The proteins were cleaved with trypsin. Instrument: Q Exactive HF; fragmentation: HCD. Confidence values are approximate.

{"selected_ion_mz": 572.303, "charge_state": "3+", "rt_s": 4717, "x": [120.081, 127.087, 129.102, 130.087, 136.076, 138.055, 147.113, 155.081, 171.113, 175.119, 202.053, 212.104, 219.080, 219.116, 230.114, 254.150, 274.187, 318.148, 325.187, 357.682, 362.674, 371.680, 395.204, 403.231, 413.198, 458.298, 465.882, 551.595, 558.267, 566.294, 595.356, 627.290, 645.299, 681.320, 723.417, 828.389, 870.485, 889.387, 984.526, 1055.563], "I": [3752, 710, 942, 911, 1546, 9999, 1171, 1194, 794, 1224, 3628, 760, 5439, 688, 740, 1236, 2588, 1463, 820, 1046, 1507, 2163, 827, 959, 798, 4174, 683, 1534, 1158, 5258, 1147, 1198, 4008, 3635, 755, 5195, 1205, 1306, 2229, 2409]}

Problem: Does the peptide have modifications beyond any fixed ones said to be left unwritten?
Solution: Yes, the peptide is modified: oxidation on M2.

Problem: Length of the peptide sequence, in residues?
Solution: Length: 16 residues.

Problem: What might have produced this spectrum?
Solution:
* AM(ox)VAGTLANFQHPTLK, 0.99

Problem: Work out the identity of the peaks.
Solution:
219.080  b2
566.294  prec-H2O^3
828.389  b9-NH3
458.298  y4
120.081  imm(F)
1055.563  y9
984.526  y8
318.148  b3
254.150  b3-CH4SO
870.485  y7
155.081  b2-CH4SO
147.113  y1
595.356  y5
129.102  y1-H2O
130.087  y1-NH3
325.187  b4-CH4SO
171.113  internal-VA
212.104  internal-AGT-H2O
723.417  y6
230.114  internal-AGT

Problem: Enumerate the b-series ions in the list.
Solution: b2 and b3.